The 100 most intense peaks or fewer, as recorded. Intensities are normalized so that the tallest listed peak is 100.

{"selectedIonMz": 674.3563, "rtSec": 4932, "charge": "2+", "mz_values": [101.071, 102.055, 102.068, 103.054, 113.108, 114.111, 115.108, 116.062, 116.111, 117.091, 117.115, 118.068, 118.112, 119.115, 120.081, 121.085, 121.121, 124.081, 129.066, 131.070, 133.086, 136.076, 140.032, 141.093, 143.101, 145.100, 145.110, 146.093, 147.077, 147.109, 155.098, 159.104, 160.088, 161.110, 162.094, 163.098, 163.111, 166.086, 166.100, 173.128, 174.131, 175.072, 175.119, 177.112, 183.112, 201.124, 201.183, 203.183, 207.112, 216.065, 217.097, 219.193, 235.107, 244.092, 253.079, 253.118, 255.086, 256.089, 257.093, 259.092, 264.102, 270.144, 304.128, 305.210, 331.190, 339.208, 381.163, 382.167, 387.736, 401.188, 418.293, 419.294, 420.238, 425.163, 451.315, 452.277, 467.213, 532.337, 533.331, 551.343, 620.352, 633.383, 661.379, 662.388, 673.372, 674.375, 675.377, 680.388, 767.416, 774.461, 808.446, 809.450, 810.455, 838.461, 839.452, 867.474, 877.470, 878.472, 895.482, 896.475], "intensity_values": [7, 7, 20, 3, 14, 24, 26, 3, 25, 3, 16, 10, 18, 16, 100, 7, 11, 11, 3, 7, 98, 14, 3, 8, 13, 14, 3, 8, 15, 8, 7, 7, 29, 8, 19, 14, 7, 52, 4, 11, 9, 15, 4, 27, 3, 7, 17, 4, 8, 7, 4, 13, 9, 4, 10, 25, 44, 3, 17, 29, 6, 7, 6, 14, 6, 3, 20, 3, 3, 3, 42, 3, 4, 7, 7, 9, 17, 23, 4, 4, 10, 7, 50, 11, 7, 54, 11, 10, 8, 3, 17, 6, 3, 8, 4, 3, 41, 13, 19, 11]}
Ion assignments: 166.086 is y1 +F, 253.118 is y2 +S, 418.293 is b1 +[iTRAQ8plex]-I, 532.337 is b2 +N, 661.379 is b3 +E, 808.446 is b4 +F, 895.482 is b5 +S, 235.107 is y2-H2O, 877.470 is b5-H2O, 633.383 is a3, 102.055 is immonium E, 305.210 is tag ion, 113.108 is reporter, 114.111 is reporter, 115.108 is reporter, 116.111 is reporter, 117.115 is reporter, 118.112 is reporter, 119.115 is reporter, 121.121 is reporter, 419.294 is b1 M+1, 662.388 is b3 M+1, 809.450 is b4 M+1, 810.455 is b4 M+2, 878.472 is b5-H2O M+1
First choice: [iTRAQ8plex]-INEFSISSF
Confidence in the match: 99%
Modifications: an iTRAQ 8-plex tag on the N-terminus | Protein's organism: Homo sapiens | Neutral mass: 1346.698 Da | Specificity: one end was not made by the enzyme | Residues the ladder does not order: I6-S7

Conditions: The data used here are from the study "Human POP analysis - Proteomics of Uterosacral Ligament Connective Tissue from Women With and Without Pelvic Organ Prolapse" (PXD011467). Material from Homo sapiens was analysed. Sample details: material: uterosacral ligament connective tissue. Enzymatic digestion was performed using trypsin. Instrument used: Q Exactive.